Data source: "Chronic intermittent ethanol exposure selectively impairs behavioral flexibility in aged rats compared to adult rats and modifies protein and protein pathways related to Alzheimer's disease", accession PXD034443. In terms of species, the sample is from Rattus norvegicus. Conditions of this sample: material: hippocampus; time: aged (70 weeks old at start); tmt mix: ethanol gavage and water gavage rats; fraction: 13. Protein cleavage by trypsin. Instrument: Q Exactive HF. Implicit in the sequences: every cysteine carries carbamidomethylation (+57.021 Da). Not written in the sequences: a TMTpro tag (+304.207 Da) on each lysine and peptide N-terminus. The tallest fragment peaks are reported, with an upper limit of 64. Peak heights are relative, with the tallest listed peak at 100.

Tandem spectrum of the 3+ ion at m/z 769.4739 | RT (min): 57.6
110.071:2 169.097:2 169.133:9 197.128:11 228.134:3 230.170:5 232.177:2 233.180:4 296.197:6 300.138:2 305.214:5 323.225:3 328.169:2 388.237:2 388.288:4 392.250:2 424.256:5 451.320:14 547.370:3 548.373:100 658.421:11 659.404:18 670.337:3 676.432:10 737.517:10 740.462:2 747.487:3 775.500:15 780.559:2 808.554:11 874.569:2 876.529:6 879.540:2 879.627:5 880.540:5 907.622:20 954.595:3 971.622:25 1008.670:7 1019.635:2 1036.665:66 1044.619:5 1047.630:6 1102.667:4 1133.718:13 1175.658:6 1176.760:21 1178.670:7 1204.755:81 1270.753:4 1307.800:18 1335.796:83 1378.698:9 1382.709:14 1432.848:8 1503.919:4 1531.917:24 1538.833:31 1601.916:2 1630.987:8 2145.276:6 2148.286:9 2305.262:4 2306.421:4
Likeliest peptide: KAVEPAMPVVQPK, probability 99%
Modified residues: only the fixed ones | Precursor mass error: -0.6 ppm | Intensity explained: 81% | Cleavages seen: 12 of 12 | Protein: Coiled-coil and C2 domain-containing protein 1A (Cc2d1a, Q66HA5) | Precursor neutral mass: 2305.400 Da | Residues the ladder does not order: none
Fragment annotation:
110.071 2 unassigned
169.097 2 int PA
169.133 9 int PV-CO
197.128 11 int PV
228.134 3 int VQ
230.170 5 unassigned
232.177 2 unassigned
233.180 4 unassigned
296.197 6 int PVV
300.138 2 int PAM
305.214 5 cleaved tag
323.225 3 unassigned
328.169 2 int MPV
388.237 2 unassigned
388.288 4 unassigned
392.250 2 unassigned
424.256 5 int PVVQ
451.320 14 y1
547.370 3 unassigned
548.373 100 y2
658.421 11 y3-H2O
659.404 18 y3-NH3
670.337 3 unassigned
676.432 10 y3
737.517 10 b1
740.462 2 unassigned
747.487 3 unassigned
775.500 15 y4
780.559 2 a2
808.554 11 b2
874.569 2 y5
876.529 6 unassigned
879.540 2 unassigned
879.627 5 a3
880.540 5 unassigned
907.622 20 b3
954.595 3 y6-NH3
971.622 25 y6
1008.670 7 a4
1019.635 2 b4-NH3
1036.665 66 b4
1044.619 5 unassigned
1047.630 6 unassigned
1102.667 4 y7
1133.718 13 b5
1175.658 6 unassigned
1176.760 21 a6
1178.670 7 unassigned
1204.755 81 b6
1270.753 4 y9
1307.800 18 a7
1335.796 83 b7
1378.698 9 unassigned
1382.709 14 unassigned
1432.848 8 b8
1503.919 4 a9
1531.917 24 b9
1538.833 31 unassigned
1601.916 2 unassigned
1630.987 8 b10
2145.276 6 unassigned
2148.286 9 unassigned
2305.262 4 unassigned
2306.421 4 p